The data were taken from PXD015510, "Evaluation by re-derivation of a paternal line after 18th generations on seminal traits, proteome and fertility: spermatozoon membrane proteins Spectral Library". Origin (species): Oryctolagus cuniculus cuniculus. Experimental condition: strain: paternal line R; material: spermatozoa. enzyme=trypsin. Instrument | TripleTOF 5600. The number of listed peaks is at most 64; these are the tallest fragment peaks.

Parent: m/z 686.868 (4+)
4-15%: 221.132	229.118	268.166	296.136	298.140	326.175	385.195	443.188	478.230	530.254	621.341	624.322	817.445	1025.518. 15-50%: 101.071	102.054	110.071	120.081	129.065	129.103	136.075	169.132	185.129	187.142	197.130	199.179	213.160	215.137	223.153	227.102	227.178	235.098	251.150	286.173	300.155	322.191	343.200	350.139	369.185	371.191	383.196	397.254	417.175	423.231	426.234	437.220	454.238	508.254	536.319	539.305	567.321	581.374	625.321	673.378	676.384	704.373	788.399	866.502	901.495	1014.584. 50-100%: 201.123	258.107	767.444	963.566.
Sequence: GAEILADTFKDYAVSTVPVADALHLK
Probability correct: 0.90
Mods: none
Elemental formula: C125H198N30O39
Monoisotopic mass: 2743.4432 Da
Intensity explained: 37%
Protein match: Dimethylarginine dimethylaminohydrolase 1 (DDAH1, G1SNI4)
Location: 201-226
Taxon: Oryctolagus cuniculus
Peaks accounted for: 963.566 is y9, 258.107 is b3, 767.444 is y7, 110.071 is H immonium, 120.081 is F immonium, 129.065 is b2, 397.254 is y3, 101.071 is a2, 136.075 is Y immonium, 102.054 is E immonium, 866.502 is y8, 581.374 is y5, 371.191 is b4, 129.103 is y1-H2O, 300.155 is int LAD, 478.230 is int KDYA, 268.166 is int PVA